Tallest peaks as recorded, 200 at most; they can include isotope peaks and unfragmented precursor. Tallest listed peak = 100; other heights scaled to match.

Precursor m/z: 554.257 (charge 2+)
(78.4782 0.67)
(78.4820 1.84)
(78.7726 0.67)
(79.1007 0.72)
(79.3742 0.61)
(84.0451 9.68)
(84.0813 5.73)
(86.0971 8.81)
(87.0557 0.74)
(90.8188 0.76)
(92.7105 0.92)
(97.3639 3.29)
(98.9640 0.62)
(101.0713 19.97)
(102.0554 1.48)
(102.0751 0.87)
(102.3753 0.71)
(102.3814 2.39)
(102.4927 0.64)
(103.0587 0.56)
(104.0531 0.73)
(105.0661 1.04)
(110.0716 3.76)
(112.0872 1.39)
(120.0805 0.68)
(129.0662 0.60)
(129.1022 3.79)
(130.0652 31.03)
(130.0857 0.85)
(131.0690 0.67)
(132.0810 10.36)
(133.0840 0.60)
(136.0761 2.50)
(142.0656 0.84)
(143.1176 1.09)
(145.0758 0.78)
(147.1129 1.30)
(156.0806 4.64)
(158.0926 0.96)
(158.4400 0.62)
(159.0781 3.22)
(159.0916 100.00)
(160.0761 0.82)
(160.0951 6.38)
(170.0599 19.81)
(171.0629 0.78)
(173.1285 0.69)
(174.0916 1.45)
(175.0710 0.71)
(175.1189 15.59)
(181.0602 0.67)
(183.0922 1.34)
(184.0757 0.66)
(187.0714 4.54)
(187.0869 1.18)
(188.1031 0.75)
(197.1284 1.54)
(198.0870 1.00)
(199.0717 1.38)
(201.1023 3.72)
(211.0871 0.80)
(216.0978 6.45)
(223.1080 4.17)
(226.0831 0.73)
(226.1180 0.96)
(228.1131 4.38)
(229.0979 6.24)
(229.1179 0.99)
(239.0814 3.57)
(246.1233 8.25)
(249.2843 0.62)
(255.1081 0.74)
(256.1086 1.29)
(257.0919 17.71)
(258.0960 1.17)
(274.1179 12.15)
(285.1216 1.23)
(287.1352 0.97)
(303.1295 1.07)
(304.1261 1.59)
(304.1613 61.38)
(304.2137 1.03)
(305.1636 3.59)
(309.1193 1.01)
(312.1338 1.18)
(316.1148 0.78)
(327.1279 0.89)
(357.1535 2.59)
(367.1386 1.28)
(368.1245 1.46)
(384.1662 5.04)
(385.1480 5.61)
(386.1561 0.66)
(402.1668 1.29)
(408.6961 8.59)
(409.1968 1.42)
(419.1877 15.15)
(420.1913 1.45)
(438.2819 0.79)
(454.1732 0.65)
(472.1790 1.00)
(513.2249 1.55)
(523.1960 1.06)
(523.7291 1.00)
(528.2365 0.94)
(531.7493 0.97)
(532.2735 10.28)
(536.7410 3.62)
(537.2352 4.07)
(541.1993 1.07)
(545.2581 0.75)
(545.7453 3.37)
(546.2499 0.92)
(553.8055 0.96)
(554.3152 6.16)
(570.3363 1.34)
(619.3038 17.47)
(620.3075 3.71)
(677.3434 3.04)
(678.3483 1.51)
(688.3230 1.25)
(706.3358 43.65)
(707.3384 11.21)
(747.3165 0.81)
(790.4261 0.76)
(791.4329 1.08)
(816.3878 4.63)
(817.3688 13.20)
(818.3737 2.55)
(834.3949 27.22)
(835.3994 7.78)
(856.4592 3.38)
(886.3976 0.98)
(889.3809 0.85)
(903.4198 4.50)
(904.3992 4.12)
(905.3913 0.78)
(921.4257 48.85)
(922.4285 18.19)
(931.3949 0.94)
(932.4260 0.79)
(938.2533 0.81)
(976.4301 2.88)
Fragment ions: y1 +R at 175.1189; y2 +E at 304.1613; y3 +D at 419.1877; y4 +L at 532.2735; y5 +S at 619.3038; y6 +S at 706.3358; y7 +Q at 834.3949; y8 +S at 921.4257; b2 +WS at 274.1179; y1-NH3 at 158.0926; y2-NH3 at 287.1352; y6-H2O at 688.3230; y7-H2O at 816.3878; y7-NH3 at 817.3688; y7-H2O 2+ at 408.6961; y8-H2O at 903.4198; y8-NH3 at 904.3992; b2-H2O at 256.1086; b3-H2O at 384.1662; b3-NH3 at 385.1480; b4-NH3 at 472.1790; a2 at 246.1233; parent-NH3 2+ at 545.7453; int. SS at 175.0710; int. SQ-CO at 188.1031; int. SQ-H2O at 198.0870; int. SQ at 216.0978; int. LD at 229.1179; int. SQS-H2O at 285.1216; int. SQS at 303.1295; immonium E-H2O at 84.0451; immonium L/I at 86.0971; immonium Q at 101.0713; immonium E at 102.0554; immonium R-NH3 at 112.0872; immonium W at 159.0916; immonium Q iso1 at 102.0751; immonium W iso1 at 160.0951; y2 iso1 at 305.1636; y7-H2O 2+ iso1 at 409.1968; y3 iso1 at 420.1913; parent-NH3 2+ iso1 at 546.2499; y5 iso1 at 620.3075; y6 iso1 at 707.3384; y7-NH3 iso1 at 818.3737; y7 iso1 at 835.3994; y8 iso1 at 922.4285
Suggested sequence: WSQSSLDER - 99%
Modifications: none
Monoisotopic mass: 1106.4993 Da
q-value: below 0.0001
Organism: Paracoccus denitrificans
Neutral mass: 1106.499 Da

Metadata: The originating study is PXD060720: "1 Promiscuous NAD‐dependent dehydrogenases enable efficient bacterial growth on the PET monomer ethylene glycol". The biological source of the sample is Paracoccus denitrificans SD1. Sample details: material: cells. Enzyme: trypsin. The mass spectrometer used was Orbitrap Exploris 480, with HCD as the fragmentation method.